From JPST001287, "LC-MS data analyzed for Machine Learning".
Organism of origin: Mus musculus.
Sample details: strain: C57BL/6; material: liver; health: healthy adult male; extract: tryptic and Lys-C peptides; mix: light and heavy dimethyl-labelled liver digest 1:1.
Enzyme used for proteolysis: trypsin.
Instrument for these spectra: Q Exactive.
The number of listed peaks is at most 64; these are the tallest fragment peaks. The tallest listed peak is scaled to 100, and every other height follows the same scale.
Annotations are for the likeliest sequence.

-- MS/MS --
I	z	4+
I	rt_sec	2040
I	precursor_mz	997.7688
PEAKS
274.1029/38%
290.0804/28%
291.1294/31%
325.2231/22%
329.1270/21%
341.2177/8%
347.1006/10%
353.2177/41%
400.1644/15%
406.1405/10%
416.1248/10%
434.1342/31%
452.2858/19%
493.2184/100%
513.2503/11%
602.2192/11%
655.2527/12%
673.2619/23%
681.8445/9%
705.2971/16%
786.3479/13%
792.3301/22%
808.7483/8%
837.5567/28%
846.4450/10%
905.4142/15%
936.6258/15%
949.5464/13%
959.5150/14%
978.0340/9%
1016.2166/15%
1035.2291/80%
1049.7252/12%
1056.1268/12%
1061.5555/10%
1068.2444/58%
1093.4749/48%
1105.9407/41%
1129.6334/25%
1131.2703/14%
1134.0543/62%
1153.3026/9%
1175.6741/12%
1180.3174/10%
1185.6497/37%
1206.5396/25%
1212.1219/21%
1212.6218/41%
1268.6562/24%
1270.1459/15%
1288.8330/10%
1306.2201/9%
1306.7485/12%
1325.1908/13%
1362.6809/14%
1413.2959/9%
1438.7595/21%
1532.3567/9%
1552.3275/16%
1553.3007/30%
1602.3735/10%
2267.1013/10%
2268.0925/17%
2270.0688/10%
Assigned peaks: [(493.22, "y4"), (705.30, "y6"), (792.33, "y7"), (905.41, "y8"), (1093.47, "y10"), (1362.68, "y12"), (681.84, "y12^2"), (2267.10, "y20"), (1134.05, "y20^2"), (1212.12, "y21^2"), (1268.66, "y22^2"), (1325.19, "y23^2"), (1438.76, "y25^2"), (959.52, "y25^3"), (1016.22, "y27^3"), (1552.33, "y28^2"), (1035.23, "y28^3"), (1068.24, "y29^3"), (1105.94, "y30^3"), (1129.63, "y31^3"), (1153.30, "y32^3"), (1185.65, "y33^3"), (274.10, "b3"), (434.13, "b4"), (602.22, "b6"), (673.26, "b7"), (786.35, "b8"), (416.12, "b4-H2O"), (655.25, "b7-H2O"), (406.14, "a4"), (290.08, "int EC[+57.0215]"), (329.13, "int C[+57.0215]PA"), (341.22, "int INL"), (347.10, "int GEC[+57.0215]"), (353.22, "int PAAL"), (400.16, "int C[+57.0215]PAA"), (452.29, "int PAALV"), (1212.62, "y21^2 13C"), (2268.09, "y20 13C")]
ID: SGEC[+57.0215]PAALVGGINLLLK[+28.0313]PNTSVQFMK[+28.0313]LGMLSPDGTC[+57.0215]R, probability 90%
Formula: C173H291N47O52S4 | Error: +0.2 ppm | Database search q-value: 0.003 | Protein match: Fatty acid synthase (Fasn, P19096) | Precursor neutral mass: 3987.046 Da